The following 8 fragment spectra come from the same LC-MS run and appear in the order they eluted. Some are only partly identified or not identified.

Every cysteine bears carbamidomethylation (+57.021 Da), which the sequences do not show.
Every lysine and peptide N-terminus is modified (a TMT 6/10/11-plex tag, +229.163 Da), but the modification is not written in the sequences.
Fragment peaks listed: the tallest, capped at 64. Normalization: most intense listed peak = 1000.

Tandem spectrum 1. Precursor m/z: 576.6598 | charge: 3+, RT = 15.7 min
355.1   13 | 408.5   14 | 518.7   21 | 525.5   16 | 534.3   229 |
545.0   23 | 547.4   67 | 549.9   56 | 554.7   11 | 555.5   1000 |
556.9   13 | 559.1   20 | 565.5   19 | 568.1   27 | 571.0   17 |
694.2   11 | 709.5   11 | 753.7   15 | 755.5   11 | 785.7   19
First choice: KVEM[Oxidation]M[Oxidation]NEK (favoured)
Identified fragments:
355.1   13 "?" | 408.5   14 "?" | 518.7   21 "?" | 525.5   16 "?" | 534.3   229 "?" |
545.0   23 "?" | 547.4   67 "?" | 549.9   56 "?" | 554.7   11 "?" | 555.5   1000 "b5++" |
556.9   13 "?" | 559.1   20 "?" | 565.5   19 "?" | 568.1   27 "?" | 571.0   17 "?" |
694.2   11 "?" | 709.5   11 "?" | 753.7   15 "?" | 755.5   11 "?" | 785.7   19 "?"

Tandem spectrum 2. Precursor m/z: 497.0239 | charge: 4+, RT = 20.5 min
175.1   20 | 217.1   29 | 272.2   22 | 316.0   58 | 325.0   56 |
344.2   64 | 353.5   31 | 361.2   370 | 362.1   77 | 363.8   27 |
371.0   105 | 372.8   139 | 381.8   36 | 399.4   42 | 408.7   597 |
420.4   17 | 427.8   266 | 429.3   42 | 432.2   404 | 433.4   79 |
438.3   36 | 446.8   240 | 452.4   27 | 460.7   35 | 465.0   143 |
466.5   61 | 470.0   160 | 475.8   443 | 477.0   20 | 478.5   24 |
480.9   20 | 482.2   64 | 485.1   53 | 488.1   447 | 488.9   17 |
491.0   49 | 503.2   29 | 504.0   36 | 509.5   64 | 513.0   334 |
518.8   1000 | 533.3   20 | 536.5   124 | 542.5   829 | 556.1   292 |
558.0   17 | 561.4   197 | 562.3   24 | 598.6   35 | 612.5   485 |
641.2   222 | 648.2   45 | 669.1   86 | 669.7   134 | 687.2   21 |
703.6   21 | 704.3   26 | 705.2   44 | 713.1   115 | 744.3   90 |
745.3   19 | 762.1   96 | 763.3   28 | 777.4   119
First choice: ARRPESALLGGSEAGER (secure)
Theoretical neutral mass: 1984.0653 Da | Precursor error: +0.6 ppm
Identified fragments:
175.1   20 "y1" | 217.1   29 "?" | 272.2   22 "?" | 316.0   58 "?" | 325.0   56 "?" |
344.2   64 "?" | 353.5   31 "?" | 361.2   370 "y3" | 362.1   77 "y3 13C" | 363.8   27 "?" |
371.0   105 "b8+++" | 372.8   139 "y8-H2O++" | 381.8   36 "y8++" | 399.4   42 "?" | 408.7   597 "b9+++" |
420.4   17 "?" | 427.8   266 "b10+++" | 429.3   42 "?" | 432.2   404 "y4" | 433.4   79 "y4 13C" |
438.3   36 "y9++" | 446.8   240 "b11+++" | 452.4   27 "?" | 460.7   35 "?" | 465.0   143 "?" |
466.5   61 "?" | 470.0   160 "?" | 475.8   443 "b12+++" | 477.0   20 "?" | 478.5   24 "?" |
480.9   20 "?" | 482.2   64 "?" | 485.1   53 "?" | 488.1   447 "?" | 488.9   17 "?" |
491.0   49 "?" | 503.2   29 "?" | 504.0   36 "?" | 509.5   64 "?" | 513.0   334 "?" |
518.8   1000 "b13+++" | 533.3   20 "?" | 536.5   124 "?" | 542.5   829 "b14+++" | 556.1   292 "b8++" |
558.0   17 "?" | 561.4   197 "y5" | 562.3   24 "y5 13C" | 598.6   35 "?" | 612.5   485 "b9++" |
641.2   222 "b10++" | 648.2   45 "y6" | 669.1   86 "?" | 669.7   134 "b11++" | 687.2   21 "?" |
703.6   21 "?" | 704.3   26 "?" | 705.2   44 "y7" | 713.1   115 "b12++" | 744.3   90 "y8-H2O" |
745.3   19 "y8-H2O 13C" | 762.1   96 "y8" | 763.3   28 "?" | 777.4   119 "b13++"

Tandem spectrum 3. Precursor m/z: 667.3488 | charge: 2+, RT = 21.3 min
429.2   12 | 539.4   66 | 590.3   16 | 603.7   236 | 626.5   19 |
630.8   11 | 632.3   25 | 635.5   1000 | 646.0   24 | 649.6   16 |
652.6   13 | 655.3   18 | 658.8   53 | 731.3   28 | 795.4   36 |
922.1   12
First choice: GM[Oxidation]M[Oxidation]VDYK (uncertain)
Identified fragments:
429.2   12 "?" | 539.4   66 "y2" | 590.3   16 "?" | 603.7   236 "?" | 626.5   19 "?" |
630.8   11 "?" | 632.3   25 "?" | 635.5   1000 "?" | 646.0   24 "?" | 649.6   16 "?" |
652.6   13 "?" | 655.3   18 "?" | 658.8   53 "?" | 731.3   28 "?" | 795.4   36 "b5" |
922.1   12 "?"

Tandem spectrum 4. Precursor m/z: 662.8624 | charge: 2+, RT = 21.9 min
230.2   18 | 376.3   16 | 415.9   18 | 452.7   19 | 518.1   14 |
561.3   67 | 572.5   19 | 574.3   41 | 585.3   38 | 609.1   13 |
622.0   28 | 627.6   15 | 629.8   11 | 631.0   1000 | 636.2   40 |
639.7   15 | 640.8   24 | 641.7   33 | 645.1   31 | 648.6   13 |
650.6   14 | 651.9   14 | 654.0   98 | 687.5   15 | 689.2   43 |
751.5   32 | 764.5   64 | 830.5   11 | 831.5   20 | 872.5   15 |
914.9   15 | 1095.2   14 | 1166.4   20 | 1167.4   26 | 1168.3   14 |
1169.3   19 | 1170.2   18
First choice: TQDDLM[Oxidation]K (probable)
Theoretical neutral mass: 1323.7110 Da | Precursor error: -0.6 ppm
Identified fragments:
230.2   18 "?" | 376.3   16 "?" | 415.9   18 "?" | 452.7   19 "?" | 518.1   14 "?" |
561.3   67 "?" | 572.5   19 "?" | 574.3   41 "b3" | 585.3   38 "?" | 609.1   13 "?" |
622.0   28 "?" | 627.6   15 "?" | 629.8   11 "?" | 631.0   1000 "?" | 636.2   40 "y3" |
639.7   15 "?" | 640.8   24 "?" | 641.7   33 "?" | 645.1   31 "?" | 648.6   13 "?" |
650.6   14 "?" | 651.9   14 "?" | 654.0   98 "prec-H2O++" | 687.5   15 "?" | 689.2   43 "b4" |
751.5   32 "y4" | 764.5   64 "?" | 830.5   11 "?" | 831.5   20 "?" | 872.5   15 "?" |
914.9   15 "?" | 1095.2   14 "?" | 1166.4   20 "?" | 1167.4   26 "?" | 1168.3   14 "?" |
1169.3   19 "?" | 1170.2   18 "?"

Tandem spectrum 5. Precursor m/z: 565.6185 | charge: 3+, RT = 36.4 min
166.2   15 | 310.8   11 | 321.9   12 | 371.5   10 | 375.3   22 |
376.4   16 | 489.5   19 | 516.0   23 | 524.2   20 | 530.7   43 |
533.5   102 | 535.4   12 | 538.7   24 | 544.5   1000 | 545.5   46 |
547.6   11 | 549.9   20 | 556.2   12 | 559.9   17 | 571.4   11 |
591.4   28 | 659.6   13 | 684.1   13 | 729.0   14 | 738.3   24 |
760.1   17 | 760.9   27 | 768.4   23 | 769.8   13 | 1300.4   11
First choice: VLEM[Oxidation]VEECERR (probable)
Theoretical neutral mass: 1693.8330 Da | Precursor error: +0.4 ppm
Identified fragments:
166.2   15 "?" | 310.8   11 "?" | 321.9   12 "?" | 371.5   10 "?" | 375.3   22 "y5++" |
376.4   16 "?" | 489.5   19 "?" | 516.0   23 "?" | 524.2   20 "?" | 530.7   43 "?" |
533.5   102 "?" | 535.4   12 "?" | 538.7   24 "b7++" | 544.5   1000 "?" | 545.5   46 "?" |
547.6   11 "?" | 549.9   20 "?" | 556.2   12 "?" | 559.9   17 "?" | 571.4   11 "?" |
591.4   28 "?" | 659.6   13 "?" | 684.1   13 "?" | 729.0   14 "?" | 738.3   24 "?" |
760.1   17 "?" | 760.9   27 "b10++" | 768.4   23 "?" | 769.8   13 "?" | 1300.4   11 "?"

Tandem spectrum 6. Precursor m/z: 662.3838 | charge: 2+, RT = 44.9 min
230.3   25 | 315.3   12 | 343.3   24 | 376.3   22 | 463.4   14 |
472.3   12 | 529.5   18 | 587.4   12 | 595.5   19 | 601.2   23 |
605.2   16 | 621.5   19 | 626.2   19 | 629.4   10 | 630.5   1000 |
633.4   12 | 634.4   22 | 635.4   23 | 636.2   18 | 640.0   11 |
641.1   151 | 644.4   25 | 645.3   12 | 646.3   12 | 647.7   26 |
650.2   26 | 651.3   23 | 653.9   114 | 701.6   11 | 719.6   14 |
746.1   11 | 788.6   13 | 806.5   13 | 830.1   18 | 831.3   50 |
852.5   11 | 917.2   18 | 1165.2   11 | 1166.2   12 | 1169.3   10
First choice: IEEM[Oxidation]LSK (probable)
Theoretical neutral mass: 1322.7521 Da | Precursor error: +0.7 ppm
Identified fragments:
230.3   25 "?" | 315.3   12 "?" | 343.3   24 "b1" | 376.3   22 "y1" | 463.4   14 "?" |
472.3   12 "?" | 529.5   18 "?" | 587.4   12 "?" | 595.5   19 "?" | 601.2   23 "b3" |
605.2   16 "?" | 621.5   19 "?" | 626.2   19 "?" | 629.4   10 "?" | 630.5   1000 "?" |
633.4   12 "?" | 634.4   22 "?" | 635.4   23 "?" | 636.2   18 "?" | 640.0   11 "?" |
641.1   151 "?" | 644.4   25 "?" | 645.3   12 "?" | 646.3   12 "?" | 647.7   26 "?" |
650.2   26 "?" | 651.3   23 "?" | 653.9   114 "?" | 701.6   11 "?" | 719.6   14 "?" |
746.1   11 "?" | 788.6   13 "?" | 806.5   13 "?" | 830.1   18 "?" | 831.3   50 "?" |
852.5   11 "?" | 917.2   18 "?" | 1165.2   11 "?" | 1166.2   12 "?" | 1169.3   10 "?"

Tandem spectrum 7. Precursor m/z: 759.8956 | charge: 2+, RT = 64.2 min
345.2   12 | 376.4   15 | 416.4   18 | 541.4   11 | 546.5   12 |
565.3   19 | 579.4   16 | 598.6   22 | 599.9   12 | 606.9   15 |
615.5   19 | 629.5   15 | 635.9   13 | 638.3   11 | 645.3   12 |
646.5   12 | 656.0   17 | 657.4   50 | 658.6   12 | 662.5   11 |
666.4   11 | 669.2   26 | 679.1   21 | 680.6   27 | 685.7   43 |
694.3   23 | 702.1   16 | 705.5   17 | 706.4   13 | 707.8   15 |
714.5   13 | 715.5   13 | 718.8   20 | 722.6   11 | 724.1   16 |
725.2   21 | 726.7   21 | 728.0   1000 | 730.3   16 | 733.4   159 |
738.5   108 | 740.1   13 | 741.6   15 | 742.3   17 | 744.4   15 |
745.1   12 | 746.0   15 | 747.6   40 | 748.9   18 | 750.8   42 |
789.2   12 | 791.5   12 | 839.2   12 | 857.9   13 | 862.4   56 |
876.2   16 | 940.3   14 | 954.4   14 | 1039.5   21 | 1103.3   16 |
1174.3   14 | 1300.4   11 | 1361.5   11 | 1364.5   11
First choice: WYSCM[Oxidation]LGK (probable)
Theoretical neutral mass: 1517.7776 Da | Precursor error: -0.7 ppm
Identified fragments:
345.2   12 "?" | 376.4   15 "?" | 416.4   18 "?" | 541.4   11 "?" | 546.5   12 "?" |
565.3   19 "?" | 579.4   16 "?" | 598.6   22 "?" | 599.9   12 "?" | 606.9   15 "?" |
615.5   19 "?" | 629.5   15 "?" | 635.9   13 "?" | 638.3   11 "?" | 645.3   12 "?" |
646.5   12 "?" | 656.0   17 "?" | 657.4   50 "?" | 658.6   12 "?" | 662.5   11 "?" |
666.4   11 "?" | 669.2   26 "?" | 679.1   21 "?" | 680.6   27 "?" | 685.7   43 "?" |
694.3   23 "?" | 702.1   16 "?" | 705.5   17 "?" | 706.4   13 "?" | 707.8   15 "?" |
714.5   13 "?" | 715.5   13 "?" | 718.8   20 "?" | 722.6   11 "?" | 724.1   16 "?" |
725.2   21 "?" | 726.7   21 "?" | 728.0   1000 "?" | 730.3   16 "?" | 733.4   159 "?" |
738.5   108 "?" | 740.1   13 "?" | 741.6   15 "?" | 742.3   17 "?" | 744.4   15 "?" |
745.1   12 "?" | 746.0   15 "?" | 747.6   40 "?" | 748.9   18 "?" | 750.8   42 "prec-H2O++" |
789.2   12 "?" | 791.5   12 "?" | 839.2   12 "?" | 857.9   13 "?" | 862.4   56 "?" |
876.2   16 "?" | 940.3   14 "?" | 954.4   14 "?" | 1039.5   21 "?" | 1103.3   16 "?" |
1174.3   14 "?" | 1300.4   11 "?" | 1361.5   11 "?" | 1364.5   11 "?"

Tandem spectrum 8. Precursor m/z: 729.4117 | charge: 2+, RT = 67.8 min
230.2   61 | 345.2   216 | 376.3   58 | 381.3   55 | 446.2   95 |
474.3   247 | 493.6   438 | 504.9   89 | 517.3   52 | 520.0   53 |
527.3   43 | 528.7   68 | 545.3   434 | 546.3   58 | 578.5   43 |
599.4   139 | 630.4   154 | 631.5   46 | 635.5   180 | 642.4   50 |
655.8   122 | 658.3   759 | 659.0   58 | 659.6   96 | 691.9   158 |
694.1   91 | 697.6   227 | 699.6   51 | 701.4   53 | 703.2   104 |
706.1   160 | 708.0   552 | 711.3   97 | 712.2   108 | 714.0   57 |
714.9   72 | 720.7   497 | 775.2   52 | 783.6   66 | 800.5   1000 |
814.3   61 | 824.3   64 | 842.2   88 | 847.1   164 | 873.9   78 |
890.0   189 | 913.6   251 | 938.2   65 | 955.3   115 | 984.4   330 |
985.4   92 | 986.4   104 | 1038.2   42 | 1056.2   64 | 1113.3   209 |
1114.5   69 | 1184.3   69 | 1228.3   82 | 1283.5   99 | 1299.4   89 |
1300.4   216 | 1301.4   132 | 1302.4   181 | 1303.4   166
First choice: DEALPSLTQVR (secure)
Theoretical neutral mass: 1456.8088 Da | Precursor error: -0.0 ppm
Identified fragments:
230.2   61 "?" | 345.2   216 "b1" | 376.3   58 "?" | 381.3   55 "?" | 446.2   95 "a2" |
474.3   247 "b2" | 493.6   438 "?" | 504.9   89 "?" | 517.3   52 "a3" | 520.0   53 "?" |
527.3   43 "b3-H2O" | 528.7   68 "?" | 545.3   434 "b3" | 546.3   58 "b3 13C" | 578.5   43 "?" |
599.4   139 "y5-NH3" | 630.4   154 "a4" | 631.5   46 "?" | 635.5   180 "?" | 642.4   50 "?" |
655.8   122 "?" | 658.3   759 "b4" | 659.0   58 "?" | 659.6   96 "?" | 691.9   158 "?" |
694.1   91 "?" | 697.6   227 "?" | 699.6   51 "?" | 701.4   53 "?" | 703.2   104 "?" |
706.1   160 "?" | 708.0   552 "?" | 711.3   97 "?" | 712.2   108 "?" | 714.0   57 "?" |
714.9   72 "?" | 720.7   497 "prec-H2O++" | 775.2   52 "?" | 783.6   66 "?" | 800.5   1000 "y7" |
814.3   61 "?" | 824.3   64 "b6-H2O" | 842.2   88 "?" | 847.1   164 "?" | 873.9   78 "?" |
890.0   189 "?" | 913.6   251 "y8" | 938.2   65 "?" | 955.3   115 "?" | 984.4   330 "?" |
985.4   92 "?" | 986.4   104 "?" | 1038.2   42 "?" | 1056.2   64 "?" | 1113.3   209 "?" |
1114.5   69 "?" | 1184.3   69 "?" | 1228.3   82 "?" | 1283.5   99 "?" | 1299.4   89 "?" |
1300.4   216 "?" | 1301.4   132 "?" | 1302.4   181 "?" | 1303.4   166 "?"

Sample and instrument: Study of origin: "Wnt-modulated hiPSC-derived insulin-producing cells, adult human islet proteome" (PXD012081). Material from Homo sapiens was analysed. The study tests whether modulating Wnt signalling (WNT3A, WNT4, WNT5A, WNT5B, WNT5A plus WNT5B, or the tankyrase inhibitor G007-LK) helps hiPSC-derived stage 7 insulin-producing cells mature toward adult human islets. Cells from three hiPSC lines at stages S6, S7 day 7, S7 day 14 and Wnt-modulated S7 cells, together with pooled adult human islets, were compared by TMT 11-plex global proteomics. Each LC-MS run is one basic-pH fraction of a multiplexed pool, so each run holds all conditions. Experimental condition: run type: fraction series; material: hiPSC-derived pancreatic endocrine cells and adult pancreatic islets (mixed in TMT pool); extract: basic pH reversed-phase peptide fraction. Digestion protease: trypsin. For these measurements the instrument was Orbitrap Fusion and fragmentation was done by CID. Expect fragment mass errors of up to 0.5 m/z.